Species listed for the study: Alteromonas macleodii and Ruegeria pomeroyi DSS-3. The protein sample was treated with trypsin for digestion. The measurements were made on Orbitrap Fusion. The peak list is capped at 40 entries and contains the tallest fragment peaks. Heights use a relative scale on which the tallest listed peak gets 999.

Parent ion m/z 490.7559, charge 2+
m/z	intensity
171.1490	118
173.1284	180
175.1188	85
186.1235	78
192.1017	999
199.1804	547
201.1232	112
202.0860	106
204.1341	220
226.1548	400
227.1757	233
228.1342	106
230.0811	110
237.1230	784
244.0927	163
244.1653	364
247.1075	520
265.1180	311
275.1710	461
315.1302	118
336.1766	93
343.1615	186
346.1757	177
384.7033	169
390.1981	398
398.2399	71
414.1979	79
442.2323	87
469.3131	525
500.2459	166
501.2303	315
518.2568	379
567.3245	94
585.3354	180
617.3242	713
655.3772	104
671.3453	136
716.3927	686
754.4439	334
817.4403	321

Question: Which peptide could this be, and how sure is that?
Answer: YTVVQDAGK
Est. probability: 0.99

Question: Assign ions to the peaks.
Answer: y2 204.1341 | y3 275.1710 | y4 390.1981 | y5 518.2568 | y6 617.3242 | y7 716.3927 | y8 817.4403 | b2 265.1180 | y2-H2O 186.1235 | y5-H2O 500.2459 | y5-NH3 501.2303 | b2-H2O 247.1075 | b3-H2O 346.1757 | a2 237.1230 | int(TV-CO) 173.1284 | int(TV) 201.1232 | int(VQ) 228.1342 | int(QD) 244.0927 | int(QDA) 315.1302 | int(VQD) 343.1615 | int(VQDA) 414.1979 | int(VVQD) 442.2323